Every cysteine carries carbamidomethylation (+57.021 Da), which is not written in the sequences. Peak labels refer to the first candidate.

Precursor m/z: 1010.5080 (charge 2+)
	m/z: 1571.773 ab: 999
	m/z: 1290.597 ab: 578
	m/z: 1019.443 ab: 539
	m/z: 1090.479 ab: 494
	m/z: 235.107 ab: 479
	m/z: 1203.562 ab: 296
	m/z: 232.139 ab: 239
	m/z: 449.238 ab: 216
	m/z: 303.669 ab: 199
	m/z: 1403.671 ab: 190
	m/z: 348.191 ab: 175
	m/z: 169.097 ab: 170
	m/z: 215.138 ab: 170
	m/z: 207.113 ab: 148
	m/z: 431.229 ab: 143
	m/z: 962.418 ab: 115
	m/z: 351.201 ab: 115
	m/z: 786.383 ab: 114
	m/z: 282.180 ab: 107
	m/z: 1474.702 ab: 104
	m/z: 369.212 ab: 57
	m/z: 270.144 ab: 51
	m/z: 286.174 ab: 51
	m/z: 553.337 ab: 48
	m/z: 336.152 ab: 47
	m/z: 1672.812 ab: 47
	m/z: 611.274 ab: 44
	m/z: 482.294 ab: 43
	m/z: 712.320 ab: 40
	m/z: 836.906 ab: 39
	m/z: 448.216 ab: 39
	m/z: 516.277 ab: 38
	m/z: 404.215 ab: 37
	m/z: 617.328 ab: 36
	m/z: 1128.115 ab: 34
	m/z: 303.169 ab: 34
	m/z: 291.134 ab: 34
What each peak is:
y2 232.139
y4 448.216
y5 611.274
y6 712.320
y8 962.418
y9 1019.443
y10 1090.479
y11 1203.562
y12 1290.597
y13 1403.671
y14 1474.702
y15 1571.773
y15^2 786.383
y16 1672.812
y16^2 836.906
b2 235.107
b3 348.191
b4 449.238
b6 617.328
b4-H2O 431.229
a2 207.113
PA internal 169.097
LT internal 215.138
TPA internal 270.144
PAL internal 282.180
ALT internal 286.174
PALS internal 369.212
PALSL internal 482.294
PALSLA internal 553.337
Possible sequences:
* YALTPALSLAGSYTYTDGR, probability 99%
Mods: none
Molecular formula: C91H138N22O30
Calculated mass: 2018.9949 Da
Precursor mass error: +3.2 ppm
Backbone bonds with an ion: 14 of 18
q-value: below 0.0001

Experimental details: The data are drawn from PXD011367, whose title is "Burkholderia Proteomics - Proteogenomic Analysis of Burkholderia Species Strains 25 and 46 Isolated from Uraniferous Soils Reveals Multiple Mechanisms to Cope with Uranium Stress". This one is from Burkholderia sp. H5.7(2011). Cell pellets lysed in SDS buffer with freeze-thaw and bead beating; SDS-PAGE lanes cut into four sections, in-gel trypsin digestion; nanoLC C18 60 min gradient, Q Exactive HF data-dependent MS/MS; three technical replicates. The sample: strain: SRS-46; genome: SAMN08567954; material: cells; treatment: untreated (no uranium); dose: 0 µM uranium; time: 1 day; medium: 4 M medium with 0.04% yeast extract. Digestion protease: trypsin.